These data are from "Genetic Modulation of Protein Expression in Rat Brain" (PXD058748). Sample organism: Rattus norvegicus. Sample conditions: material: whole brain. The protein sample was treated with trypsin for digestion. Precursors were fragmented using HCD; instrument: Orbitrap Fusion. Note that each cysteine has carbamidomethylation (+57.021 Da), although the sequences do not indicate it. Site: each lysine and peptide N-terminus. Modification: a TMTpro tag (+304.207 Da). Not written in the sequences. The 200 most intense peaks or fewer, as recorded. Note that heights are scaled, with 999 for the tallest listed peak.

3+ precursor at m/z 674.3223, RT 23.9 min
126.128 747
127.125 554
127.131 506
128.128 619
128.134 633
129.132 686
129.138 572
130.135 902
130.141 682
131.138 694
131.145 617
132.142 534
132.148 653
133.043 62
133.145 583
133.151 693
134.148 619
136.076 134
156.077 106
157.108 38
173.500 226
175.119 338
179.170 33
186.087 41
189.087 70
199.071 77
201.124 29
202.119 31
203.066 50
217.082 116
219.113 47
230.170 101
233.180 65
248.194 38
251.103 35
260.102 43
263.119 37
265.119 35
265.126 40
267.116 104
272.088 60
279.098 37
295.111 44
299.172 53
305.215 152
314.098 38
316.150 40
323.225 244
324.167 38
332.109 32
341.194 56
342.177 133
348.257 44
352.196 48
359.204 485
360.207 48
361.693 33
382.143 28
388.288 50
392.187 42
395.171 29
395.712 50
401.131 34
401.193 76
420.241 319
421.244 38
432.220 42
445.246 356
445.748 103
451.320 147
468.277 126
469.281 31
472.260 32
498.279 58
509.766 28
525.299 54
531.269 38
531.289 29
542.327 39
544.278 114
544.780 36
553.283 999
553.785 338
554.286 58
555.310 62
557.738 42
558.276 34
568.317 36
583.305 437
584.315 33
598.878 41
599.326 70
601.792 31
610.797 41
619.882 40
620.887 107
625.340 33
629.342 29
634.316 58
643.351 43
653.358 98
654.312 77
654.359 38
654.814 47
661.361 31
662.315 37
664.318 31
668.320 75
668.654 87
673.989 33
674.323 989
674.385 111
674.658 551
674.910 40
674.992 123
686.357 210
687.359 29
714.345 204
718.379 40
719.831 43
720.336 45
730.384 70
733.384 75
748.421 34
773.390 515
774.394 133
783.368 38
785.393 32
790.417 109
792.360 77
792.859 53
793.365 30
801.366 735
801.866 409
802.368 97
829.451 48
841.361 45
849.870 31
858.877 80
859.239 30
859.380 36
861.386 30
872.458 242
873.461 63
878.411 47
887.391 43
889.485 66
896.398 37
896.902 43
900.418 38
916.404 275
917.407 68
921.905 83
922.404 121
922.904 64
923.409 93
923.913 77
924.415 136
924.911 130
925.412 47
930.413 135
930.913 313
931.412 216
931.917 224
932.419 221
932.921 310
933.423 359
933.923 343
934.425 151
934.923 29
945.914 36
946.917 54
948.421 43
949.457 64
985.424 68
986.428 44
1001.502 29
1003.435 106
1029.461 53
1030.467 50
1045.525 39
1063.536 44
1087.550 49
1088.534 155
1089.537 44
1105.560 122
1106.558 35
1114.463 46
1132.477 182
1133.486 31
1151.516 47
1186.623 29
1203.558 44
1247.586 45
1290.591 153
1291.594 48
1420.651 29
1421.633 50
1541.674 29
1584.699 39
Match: DYMSDSEVSSTRPSR, 0.99
Formula: C76[13C]7H134N22[15N]2O32S
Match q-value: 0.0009
Protein match: Protein piccolo (Pclo, Q9JKS6)
Protein positions: 3778-3792
Observed mass: 2019.945 Da
Order not fixed by the main ion series: S10-R12, P13-S14
Annotation: 175.119 is y1 | 359.204 is y3 | 352.196 is y6^2+ | 790.417 is y7 | 395.712 is y7^2+ | 889.485 is y8 | 445.246 is y8^2+ | 509.766 is y9^2+ | 1105.560 is y10 | 553.283 is y10^2+ | 610.797 is y11^2+ | 654.312 is y12^2+ | 719.831 is y13^2+ | 420.241 is b1 | 583.305 is b2 | 714.345 is b3 | 916.404 is b5 | 1003.435 is b6 | 1132.477 is b7 | 157.108 is y1-18 | 341.194 is y3-18 | 342.177 is y3-17 | 498.279 is y4-17 | 599.326 is y5-17 | 773.390 is y7-17 | 872.458 is y8-17 | 1001.502 is y9-17 | 1087.550 is y10-18 | 1088.534 is y10-17 | 544.278 is y10-18^2+ | 1203.558 is y11-17 | 601.792 is y11-18^2+ | 1290.591 is y12-17 | 1420.651 is y13-18 | 1421.633 is y13-17 | 1584.699 is y14-17 | 792.360 is y14-18^2+ | 783.368 is b4-18 | 985.424 is b6-18 | 1114.463 is b7-18 | 555.310 is a2 | 668.320 is precursor-18^3+ | 674.323 is precursor^3+ | 189.087 is int ST | 199.071 is int SE-18 | 203.066 is int SD | 217.082 is int SE | 267.116 is int YM-28 | 295.111 is int YM | 314.098 is int DSE-18 | 316.150 is int SEV | 332.109 is int DSE | 382.143 is int YMS | 432.220 is int SSTR | 136.076 is Y immonium | 305.215 is whole tag | 126.128 is reporter | 127.125 is reporter | 127.131 is reporter | 128.128 is reporter | 128.134 is reporter | 129.132 is reporter | 129.138 is reporter | 130.135 is reporter | 130.141 is reporter | 131.138 is reporter | 131.145 is reporter | 132.142 is reporter | 132.148 is reporter | 133.145 is reporter | 133.151 is reporter | 134.148 is reporter | 360.207 is y3 iso1 | 421.244 is b1 iso1 | 445.748 is y8^2+ iso1 | 544.780 is y10-18^2+ iso1 | 553.785 is y10^2+ iso1 | 554.286 is y10^2+ iso2 | 654.814 is y12^2+ iso1 | 668.654 is precursor-18^3+ iso1 | 674.658 is precursor^3+ iso1 | 674.992 is precursor^3+ iso2 | 720.336 is y13^2+ iso1 | 774.394 is y7-17 iso1 | 792.859 is y14-18^2+ iso1 | 793.365 is y14-18^2+ iso2 | 873.461 is y8-17 iso1 | 917.407 is b5 iso1 | 986.428 is b6-18 iso1 | 1089.537 is y10-17 iso1 | 1106.558 is y10 iso1 | 1133.486 is b7 iso1 | 1291.594 is y12-17 iso1